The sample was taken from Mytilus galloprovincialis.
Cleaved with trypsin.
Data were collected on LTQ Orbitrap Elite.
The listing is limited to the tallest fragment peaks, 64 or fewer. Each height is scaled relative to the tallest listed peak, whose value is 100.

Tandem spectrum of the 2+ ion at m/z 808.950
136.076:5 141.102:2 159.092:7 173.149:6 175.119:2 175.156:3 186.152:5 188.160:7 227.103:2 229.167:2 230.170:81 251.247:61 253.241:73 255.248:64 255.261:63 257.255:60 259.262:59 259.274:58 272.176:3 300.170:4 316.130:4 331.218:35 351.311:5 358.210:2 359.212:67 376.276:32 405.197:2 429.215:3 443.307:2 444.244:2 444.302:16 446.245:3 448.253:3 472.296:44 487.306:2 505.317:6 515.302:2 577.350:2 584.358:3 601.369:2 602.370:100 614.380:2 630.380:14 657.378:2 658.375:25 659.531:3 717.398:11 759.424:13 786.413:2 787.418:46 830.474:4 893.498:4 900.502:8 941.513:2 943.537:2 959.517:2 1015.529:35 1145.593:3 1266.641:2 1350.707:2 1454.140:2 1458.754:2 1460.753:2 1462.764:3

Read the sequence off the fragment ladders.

The precursor is at m/z 808.950, its charge is 2+, and its neutral mass is 1615.885 Da.

y ions, from the C-terminus, starting at water plus a proton (19.018):
y1 376.276: +357.258 = K(+229.16)
y2 505.317: +129.041 = E
y3 602.370: +97.053 = P
y4 717.398: +115.028 = D
y5 830.474: +113.076 = L/I
y6 959.517: +129.043 = E
y7 1145.593: +186.076 = W
Last y -> MH+ (whole peptide): 471.30 = a gap, perhaps E + L/I, after taking off the terminal +229.16

b ions: N-terminus first, starting mass one proton (1.007):
b1 359.212: +358.205 = E with the terminal +229.16
b2 472.296: +113.084 = L/I
b3 658.375: +186.079 = W
b4 787.418: +129.043 = E
b5 900.502: +113.084 = L/I
b6 1015.529: +115.027 = D
From the last b ion to the whole peptide (MH+ - H2O): 583.35 = a gap of unknown composition

The spectrum is assigned to [+229.1629]-ELWEIDPEK[+229.1629], calculated mass 1615.886 Da. Telling L from I takes more than these masses.

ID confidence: 99%
Annotation:
mz,ion
159.092,immonium W
227.103,internal PE
230.170,cleaved tag
272.176,internal LW-CO
300.170,internal LW
316.130,internal WE
331.218,a1
359.212,b1
376.276,y1
429.215,internal LWE
444.302,a2
472.296,b2
487.306,y2-H2O
505.317,y2
584.358,y3-H2O
602.370,y3
630.380,a3
658.375,b3
717.398,y4
759.424,a4
787.418,b4
830.474,y5
900.502,b5
941.513,y6-H2O
959.517,y6
1015.529,b6
1145.593,y7